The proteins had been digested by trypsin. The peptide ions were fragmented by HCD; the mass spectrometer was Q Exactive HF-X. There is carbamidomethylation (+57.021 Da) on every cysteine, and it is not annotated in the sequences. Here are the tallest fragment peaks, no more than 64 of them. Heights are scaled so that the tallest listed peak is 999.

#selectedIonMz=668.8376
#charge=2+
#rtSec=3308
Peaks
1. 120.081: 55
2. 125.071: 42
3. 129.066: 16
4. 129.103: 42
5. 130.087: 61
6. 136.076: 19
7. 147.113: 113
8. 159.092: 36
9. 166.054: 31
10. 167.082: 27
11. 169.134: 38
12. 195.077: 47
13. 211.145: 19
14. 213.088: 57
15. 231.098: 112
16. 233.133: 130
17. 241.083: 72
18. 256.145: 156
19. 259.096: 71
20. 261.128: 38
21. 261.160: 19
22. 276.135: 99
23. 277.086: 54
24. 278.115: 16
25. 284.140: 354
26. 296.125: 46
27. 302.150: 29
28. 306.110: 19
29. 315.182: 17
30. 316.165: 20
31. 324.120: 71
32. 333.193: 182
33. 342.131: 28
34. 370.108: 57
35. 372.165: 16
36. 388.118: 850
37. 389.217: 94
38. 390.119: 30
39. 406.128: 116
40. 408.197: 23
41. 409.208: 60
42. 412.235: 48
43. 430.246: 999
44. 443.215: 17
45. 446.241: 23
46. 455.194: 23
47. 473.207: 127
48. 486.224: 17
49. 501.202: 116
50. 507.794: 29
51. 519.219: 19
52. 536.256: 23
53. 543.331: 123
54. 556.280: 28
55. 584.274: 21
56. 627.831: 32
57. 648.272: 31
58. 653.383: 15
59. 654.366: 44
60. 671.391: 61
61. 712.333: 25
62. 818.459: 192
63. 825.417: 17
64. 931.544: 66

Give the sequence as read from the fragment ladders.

The neutral mass is 1335.661 Da for the 2+ precursor at m/z 668.8376.

y series, reading in from the C-terminus, initial value water plus a proton (19.018):
y1 147.113: +128.095 = K
y2 333.193: +186.080 = W
y3 430.246: +97.053 = P
y4 543.331: +113.085 = L/I
y5 671.391: +128.060 = Q
y6 818.459: +147.068 = F
y7 931.544: +113.085 = L/I
Step from the final y ion to the whole peptide (MH+): 405.12 = a gap, not read here

b-ion ladder, read starting at the N-terminus, from a single proton (1.007):
b2 259.096: +258.089 = possibly E + E
b3 406.128: +147.032 = M(+15.99)
b4 519.219: +113.091 = L/I

The steps fix <gap 258.089>M[Oxidation]LFQLPWK, where a mass stands for residues that they leave open. Each L may be isoleucine.

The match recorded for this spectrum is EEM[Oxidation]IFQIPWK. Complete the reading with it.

EE weighs 258.085, for the gap of 258.089.
Total: 1335.653 Da calculated, 1335.661 Da from the precursor.

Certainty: 0.99
Assignments:
ion	m/z
imm. F	120.081
y1-H2O	129.103
y1-NH3	130.087
y1	147.113
imm. W	159.092
internal-IP	211.145
a2	231.098
internal-M[Oxidation]I-CO	233.133
b2-H2O	241.083
internal-PW-CO	256.145
b2	259.096
internal-M[Oxidation]I	261.128
internal-IF	261.160
internal-FQ	276.135
internal-EM[Oxidation]	277.086
internal-PW	284.140
y2-H2O	315.182
y2-NH3	316.165
y2	333.193
b3-CH4SO	342.131
b3-H2O	388.118
internal-IFQ	389.217
b3	406.128
internal-M[Oxidation]IF	408.197
y3-H2O	412.235
y3	430.246
b4-H2O	501.202
b4	519.219
internal-M[Oxidation]IFQ	536.256
y4	543.331
b5-H2O	648.272
y5-NH3	654.366
y5	671.391
y6	818.459
y7	931.544